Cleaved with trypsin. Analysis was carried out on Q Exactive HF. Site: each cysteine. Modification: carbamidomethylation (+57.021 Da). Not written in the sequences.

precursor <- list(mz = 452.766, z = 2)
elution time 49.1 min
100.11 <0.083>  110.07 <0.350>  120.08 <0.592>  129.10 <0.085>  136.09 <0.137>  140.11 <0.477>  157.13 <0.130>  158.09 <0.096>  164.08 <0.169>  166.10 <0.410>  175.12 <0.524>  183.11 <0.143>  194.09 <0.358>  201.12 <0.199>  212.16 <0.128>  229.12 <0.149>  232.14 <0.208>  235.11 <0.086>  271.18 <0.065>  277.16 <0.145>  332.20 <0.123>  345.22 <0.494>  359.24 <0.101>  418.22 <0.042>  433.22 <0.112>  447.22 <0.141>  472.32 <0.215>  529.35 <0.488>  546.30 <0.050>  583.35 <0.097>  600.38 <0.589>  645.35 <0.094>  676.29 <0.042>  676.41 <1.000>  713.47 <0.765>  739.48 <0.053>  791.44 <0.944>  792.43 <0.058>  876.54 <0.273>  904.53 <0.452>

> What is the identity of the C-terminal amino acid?
Residue: arginine (R).

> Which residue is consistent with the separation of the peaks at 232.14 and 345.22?
The step is 113.08; leucine or isoleucine (L/I) has residue mass 113.08 and matches it.

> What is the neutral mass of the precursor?
Taking the proton mass 1.00728 off the m/z and then multiplying by 2 gives 903.517 Da.

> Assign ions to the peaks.
175.12 -> y1 +R, 232.14 -> y2 +G, 345.22 -> y3 +I, 529.35 -> y4 +K(+56.03), 676.41 -> y5 +F, 791.44 -> y6 +D, 229.12 -> b2 +LD, 158.09 -> y1-17, 201.12 -> a2, 904.53 -> p, 332.20 -> int. FK(+56.03), 447.22 -> int. DFK(+56.03), 120.08 -> imm. F

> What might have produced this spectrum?
LDFK(+56.03)IGR, very likely

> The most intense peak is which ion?
At m/z 676.41 the ion is y5, which denotes the last 5 residues (FKIGR), charge 1+.

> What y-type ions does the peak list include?
y1, y2, y3, y4, y5 and y6.

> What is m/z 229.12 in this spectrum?
The ion observed at m/z 229.12 is b2. It represents the first 2 residues (LD), charge 1+.